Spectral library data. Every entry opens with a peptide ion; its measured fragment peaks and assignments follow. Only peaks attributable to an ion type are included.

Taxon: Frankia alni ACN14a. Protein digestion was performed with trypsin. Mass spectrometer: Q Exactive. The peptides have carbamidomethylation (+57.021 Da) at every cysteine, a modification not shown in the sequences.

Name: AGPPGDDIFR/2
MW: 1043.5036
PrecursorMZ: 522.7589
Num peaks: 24
86.10 53 immonium L/I
101.07 5 a2
112.09 3 immonium R-NH3
120.08 8 immonium F
127.09 16 internal GP-CO
129.07 6 b2
155.08 14 internal GP
158.09 3 y1-NH3
175.12 22 y1
226.12 7 b3
305.16 2 b4-H2O
322.19 3 y2
367.16 3 internal PPGD
385.14 3 internal PGDD
410.20 55 y7 2+
435.27 14 y3
458.73 100 y8 2+
482.19 3 internal PPGDD
550.30 11 y4
665.33 4 y5
722.35 20 y6
802.38 3 y7-NH3
819.40 97 y7
916.45 3 y8
Match confidence: 99%

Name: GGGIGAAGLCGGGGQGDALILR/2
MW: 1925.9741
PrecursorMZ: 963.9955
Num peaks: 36
175.12 28 y1
200.10 5 internal GAA
229.09 5 internal GGGG
257.16 15 a4
285.16 4 b4
288.20 23 y2
300.13 10 internal GGGQ
385.22 22 a6
395.20 10 b6-H2O
401.29 16 y3
413.22 9 b6
456.26 16 a7
466.24 20 b7-H2O
484.25 6 b7
514.37 6 y4
523.26 14 b8-H2O
541.27 7 b8
585.41 42 y5
636.35 16 b9-H2O
637.33 11 y13 2+
700.44 4 y6
757.46 17 y7
796.38 5 b10-H2O
885.52 7 y8
942.54 14 y9
999.56 21 y10
1056.58 26 y11
1096.58 4 y12-NH3
1113.60 81 y12
1256.61 7 y13-NH3
1273.63 100 y13
1386.72 24 y14
1443.74 93 y15
1514.78 44 y16
1585.81 10 y17
1642.84 24 y18
Match confidence: 99%

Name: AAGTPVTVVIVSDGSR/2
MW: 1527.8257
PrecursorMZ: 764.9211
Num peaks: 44
115.09 13 a2
131.08 13 internal GT-CO
143.08 25 b2
159.08 11 internal GT
169.13 23 internal PV-CO
171.11 4 internal TP-CO
173.13 3 internal VT-CO
175.12 15 y1
185.16 11 internal VI-CO
197.13 18 internal PV
199.11 5 internal TP
200.10 17 b3
201.12 5 internal VT
212.10 7 internal AGT-H2O
213.16 8 internal VI
230.11 4 internal AGT
238.12 4 internal GTP-H2O
256.13 15 internal GTP
273.16 8 a4
280.17 8 internal TPV-H2O
283.14 11 b4-H2O
298.18 15 internal TPV
301.15 20 b4
319.17 34 y3
355.20 4 internal GTPV
397.25 10 internal PVTV
434.20 5 y4
479.26 6 b6-H2O
496.31 8 internal PVTVV
521.23 15 y5
580.31 3 b7-H2O
605.84 3 y12-H2O 2+
609.40 4 internal PVTVVI
614.85 7 y12 2+
620.30 22 y6
684.88 4 y14-H2O 2+
733.39 36 y7
755.91 3 precursor-H2O 2+
756.42 4 precursor-H2O 2+ isotope
832.45 56 y8
931.52 23 y9
1032.57 60 y10
1131.64 13 y11
1228.69 100 y12
Match confidence: 99%